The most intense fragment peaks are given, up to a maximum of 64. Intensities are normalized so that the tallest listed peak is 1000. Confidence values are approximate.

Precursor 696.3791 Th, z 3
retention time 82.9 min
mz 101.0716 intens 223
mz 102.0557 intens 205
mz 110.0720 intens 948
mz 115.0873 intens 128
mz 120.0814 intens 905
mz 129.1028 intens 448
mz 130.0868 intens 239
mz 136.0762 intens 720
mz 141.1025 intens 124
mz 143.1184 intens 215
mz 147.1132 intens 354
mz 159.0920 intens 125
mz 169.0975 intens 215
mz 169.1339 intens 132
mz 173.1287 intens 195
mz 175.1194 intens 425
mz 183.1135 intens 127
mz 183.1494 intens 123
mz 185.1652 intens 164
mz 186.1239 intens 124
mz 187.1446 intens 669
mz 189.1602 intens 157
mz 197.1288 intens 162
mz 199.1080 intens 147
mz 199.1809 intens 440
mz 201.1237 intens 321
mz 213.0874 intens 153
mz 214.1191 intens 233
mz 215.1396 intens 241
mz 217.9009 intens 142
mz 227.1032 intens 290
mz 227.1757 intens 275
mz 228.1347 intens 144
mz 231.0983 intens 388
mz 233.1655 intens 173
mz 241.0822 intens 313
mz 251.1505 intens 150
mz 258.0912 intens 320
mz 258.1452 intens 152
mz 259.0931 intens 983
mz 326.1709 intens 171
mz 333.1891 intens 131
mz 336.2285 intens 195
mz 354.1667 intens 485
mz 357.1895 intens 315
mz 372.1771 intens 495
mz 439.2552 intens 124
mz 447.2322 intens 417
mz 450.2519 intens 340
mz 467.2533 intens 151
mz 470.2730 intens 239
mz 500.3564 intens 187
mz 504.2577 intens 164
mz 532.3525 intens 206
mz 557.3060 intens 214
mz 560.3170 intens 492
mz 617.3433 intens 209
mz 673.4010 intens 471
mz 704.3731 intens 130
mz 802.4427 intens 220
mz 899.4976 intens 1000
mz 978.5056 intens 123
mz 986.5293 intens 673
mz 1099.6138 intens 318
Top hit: EELLFGGK(+114.04)LSPELLNTGR (almost certain)
Mods: a diglycine remnant of ubiquitin on K8
Formula: C92H151N25O30
Theoretical neutral mass: 2086.1059 Da
Precursor error: +4.6 ppm
Explained intensity: 57%
Backbone bonds with an ion: 11 of 17
Taxon: Homo sapiens
Observed mass: 2086.115 Da
Peak annotations:
mz 101.0716 intens 223 [unassigned]
mz 102.0557 intens 205 [a1]
mz 110.0720 intens 948 [unassigned]
mz 115.0873 intens 128 [unassigned]
mz 120.0814 intens 905 [F immonium]
mz 129.1028 intens 448 [unassigned]
mz 130.0868 intens 239 [unassigned]
mz 136.0762 intens 720 [unassigned]
mz 141.1025 intens 124 [unassigned]
mz 143.1184 intens 215 [unassigned]
mz 147.1132 intens 354 [unassigned]
mz 159.0920 intens 125 [unassigned]
mz 169.0975 intens 215 [unassigned]
mz 169.1339 intens 132 [unassigned]
mz 173.1287 intens 195 [int(LS-CO)]
mz 175.1194 intens 425 [y1]
mz 183.1135 intens 127 [int(LS-H2O)]
mz 183.1494 intens 123 [unassigned]
mz 185.1652 intens 164 [unassigned]
mz 186.1239 intens 124 [unassigned]
mz 187.1446 intens 669 [unassigned]
mz 189.1602 intens 157 [unassigned]
mz 197.1288 intens 162 [unassigned]
mz 199.1080 intens 147 [int(PE-CO)]
mz 199.1809 intens 440 [int(LL-CO)]
mz 201.1237 intens 321 [int(LS)]
mz 213.0874 intens 153 [unassigned]
mz 214.1191 intens 233 [unassigned]
mz 215.1396 intens 241 [unassigned]
mz 217.9009 intens 142 [unassigned]
mz 227.1032 intens 290 [int(PE)]
mz 227.1757 intens 275 [int(LL)]
mz 228.1347 intens 144 [int(LN)]
mz 231.0983 intens 388 [a2]
mz 233.1655 intens 173 [unassigned]
mz 241.0822 intens 313 [b2-H2O]
mz 251.1505 intens 150 [unassigned]
mz 258.0912 intens 320 [unassigned]
mz 258.1452 intens 152 [unassigned]
mz 259.0931 intens 983 [b2]
mz 326.1709 intens 171 [unassigned]
mz 333.1891 intens 131 [y3]
mz 336.2285 intens 195 [unassigned]
mz 354.1667 intens 485 [b3-H2O]
mz 357.1895 intens 315 [int(GGK(+114.04))]
mz 372.1771 intens 495 [b3]
mz 439.2552 intens 124 [unassigned]
mz 447.2322 intens 417 [y4]
mz 450.2519 intens 340 [y8 2+]
mz 467.2533 intens 151 [b4-H2O]
mz 470.2730 intens 239 [int(GGK(+114.04)L)]
mz 500.3564 intens 187 [unassigned]
mz 504.2577 intens 164 [int(FGGK(+114.04))]
mz 532.3525 intens 206 [unassigned]
mz 557.3060 intens 214 [unassigned]
mz 560.3170 intens 492 [y5]
mz 617.3433 intens 209 [unassigned]
mz 673.4010 intens 471 [y6]
mz 704.3731 intens 130 [unassigned]
mz 802.4427 intens 220 [y7]
mz 899.4976 intens 1000 [y8]
mz 978.5056 intens 123 [unassigned]
mz 986.5293 intens 673 [y9]
mz 1099.6138 intens 318 [y10]

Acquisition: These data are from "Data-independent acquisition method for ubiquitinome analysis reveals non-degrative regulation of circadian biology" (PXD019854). The sample under study is from Homo sapiens. Enzyme: trypsin. Fragment spectra were generated by HCD and measured on Q Exactive.